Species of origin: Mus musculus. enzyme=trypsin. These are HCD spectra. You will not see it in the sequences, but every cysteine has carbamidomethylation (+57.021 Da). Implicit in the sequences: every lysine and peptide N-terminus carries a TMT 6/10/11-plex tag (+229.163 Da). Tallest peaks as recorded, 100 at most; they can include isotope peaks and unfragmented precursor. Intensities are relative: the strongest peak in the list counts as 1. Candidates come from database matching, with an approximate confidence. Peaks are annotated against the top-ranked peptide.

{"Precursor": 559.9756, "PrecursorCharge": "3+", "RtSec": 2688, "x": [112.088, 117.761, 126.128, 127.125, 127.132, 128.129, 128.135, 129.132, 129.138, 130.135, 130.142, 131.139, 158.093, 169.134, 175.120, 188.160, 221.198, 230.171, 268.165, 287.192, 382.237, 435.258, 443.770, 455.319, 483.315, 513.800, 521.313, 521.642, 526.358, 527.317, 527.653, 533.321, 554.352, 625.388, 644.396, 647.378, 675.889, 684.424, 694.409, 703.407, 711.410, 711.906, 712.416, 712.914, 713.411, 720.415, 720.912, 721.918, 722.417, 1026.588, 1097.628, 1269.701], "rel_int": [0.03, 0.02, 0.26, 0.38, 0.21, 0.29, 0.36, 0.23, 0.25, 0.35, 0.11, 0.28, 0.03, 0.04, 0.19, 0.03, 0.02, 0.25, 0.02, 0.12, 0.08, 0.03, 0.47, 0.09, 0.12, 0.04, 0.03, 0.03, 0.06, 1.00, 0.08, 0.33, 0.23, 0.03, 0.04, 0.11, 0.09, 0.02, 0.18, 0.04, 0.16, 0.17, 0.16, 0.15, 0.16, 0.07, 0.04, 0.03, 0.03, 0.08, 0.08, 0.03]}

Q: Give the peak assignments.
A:
  112.088 imm R-NH3
  126.128 reporter
  127.125 reporter
  127.132 reporter
  128.129 reporter
  128.135 reporter
  129.132 reporter
  129.138 reporter
  130.135 reporter
  130.142 reporter
  131.139 reporter
  158.093 y1-NH3
  175.120 y1
  230.171 cleaved tag
  268.165 PVA internal
  287.192 b1
  435.258 y5-NH3++
  443.770 y5++
  455.319 a3
  483.315 b3
  513.800 y7-H3PO4++
  526.358 a4
  527.317 p-H3PO4+++
  527.653 p-H3PO4+++ isotope
  554.352 b4
  625.388 b5
  644.396 y3-NH3
  647.378 y10-H3PO4++
  694.409 b6-H3PO4
  1026.588 y7-H3PO4
  1097.628 y8-H3PO4

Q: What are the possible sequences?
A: GPVAAS[Phospho]PQKER
Reliability: 0.99

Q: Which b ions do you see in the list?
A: b1, b3, b4 and b5.

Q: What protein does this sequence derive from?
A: A-kinase anchor protein 5 (Akap5, D3YVF0), residues 17 to 27.